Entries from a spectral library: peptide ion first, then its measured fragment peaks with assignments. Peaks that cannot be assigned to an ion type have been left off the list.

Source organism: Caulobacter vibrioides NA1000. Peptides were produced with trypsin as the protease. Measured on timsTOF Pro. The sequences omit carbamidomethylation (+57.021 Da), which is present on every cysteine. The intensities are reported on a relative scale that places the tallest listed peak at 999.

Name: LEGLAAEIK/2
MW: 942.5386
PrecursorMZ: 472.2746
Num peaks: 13
215.137 139 a2
272.123 64 internal AAE
300.155 88 b3
371.227 130 y3-H2O
389.237 111 y3
460.271 81 y4
484.272 92 b5
531.310 788 y5
644.397 196 y6
701.422 999 y7
812.454 212 y8-H2O
830.460 254 y8
831.457 267 y8 M+1
Assignment confidence: confident